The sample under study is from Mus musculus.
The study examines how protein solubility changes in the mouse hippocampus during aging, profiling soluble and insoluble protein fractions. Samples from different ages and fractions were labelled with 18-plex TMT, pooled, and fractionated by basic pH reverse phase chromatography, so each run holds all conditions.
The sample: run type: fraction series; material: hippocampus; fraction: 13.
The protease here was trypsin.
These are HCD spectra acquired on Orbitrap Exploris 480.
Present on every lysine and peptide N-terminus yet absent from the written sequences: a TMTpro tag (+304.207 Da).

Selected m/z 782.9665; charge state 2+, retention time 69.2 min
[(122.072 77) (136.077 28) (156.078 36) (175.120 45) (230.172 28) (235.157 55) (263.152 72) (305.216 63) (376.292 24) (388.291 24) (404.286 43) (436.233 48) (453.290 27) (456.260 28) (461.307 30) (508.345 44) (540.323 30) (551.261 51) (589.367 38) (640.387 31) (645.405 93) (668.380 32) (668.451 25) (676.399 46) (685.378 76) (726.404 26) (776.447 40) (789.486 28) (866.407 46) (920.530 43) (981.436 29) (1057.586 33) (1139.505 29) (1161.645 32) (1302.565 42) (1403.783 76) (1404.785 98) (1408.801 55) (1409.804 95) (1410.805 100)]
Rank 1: VGQSIMHGK
Posterior probability: 99%
Chemical formula: C56[13C]14H119N15[15N]4O18S
Mass error: +8.4 ppm
Cleavages seen: 7 of 8
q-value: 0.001
Protein match: Adenylate cyclase type 9 (Adcy9, P51830)
Location: 313-321
Protein's organism: Mus musculus
Precursor neutral mass: 1563.918 Da
Stretches of unproven order: G8-K9
Peak labels:
- y3, 645.405
- whole tag, 305.216
- b4, 676.399
- y2, 508.345
- b6, 920.530
- b1, 404.286
- y4, 776.447
- b3, 589.367
- b7, 1057.586
- y8, 1161.645
- b2, 461.307
- b5, 789.486
- a1, 376.292